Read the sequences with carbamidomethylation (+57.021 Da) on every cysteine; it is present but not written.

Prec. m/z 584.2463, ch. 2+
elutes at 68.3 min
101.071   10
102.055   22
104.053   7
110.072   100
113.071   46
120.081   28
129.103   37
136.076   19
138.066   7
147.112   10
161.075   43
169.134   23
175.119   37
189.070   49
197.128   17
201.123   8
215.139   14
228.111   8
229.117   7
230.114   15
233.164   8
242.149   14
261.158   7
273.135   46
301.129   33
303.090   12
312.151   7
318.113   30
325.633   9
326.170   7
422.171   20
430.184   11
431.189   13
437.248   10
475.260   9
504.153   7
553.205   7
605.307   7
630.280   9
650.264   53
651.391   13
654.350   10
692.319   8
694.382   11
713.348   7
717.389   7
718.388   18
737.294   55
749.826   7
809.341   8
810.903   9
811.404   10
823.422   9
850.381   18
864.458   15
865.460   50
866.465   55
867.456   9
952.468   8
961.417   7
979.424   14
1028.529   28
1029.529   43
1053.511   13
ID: GMEISPMCDK (0.99)
Molecular formula: C46H78N12O17S3; Error: +0.9 ppm; Share of listed intensity explained: 30%; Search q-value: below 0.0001; Neutral mass: 1166.478 Da
Labelled peaks:
102.055,imm E
104.053,imm M
129.103,y1-H2O
147.112,y1
161.075,a2
189.070,b2
318.113,b3
325.633,y5++
422.171,y3
650.264,y5
737.294,y6
850.381,y7
961.417,y8-H2O
979.424,y8

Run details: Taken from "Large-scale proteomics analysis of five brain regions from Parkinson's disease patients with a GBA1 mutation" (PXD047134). Derived from Homo sapiens. Sample details: material: brain tissue; clinical group: idiopathic Parkinson's disease. Digestion protease: trypsin. Note that the data were acquired on Q Exactive HF with HCD fragmentation.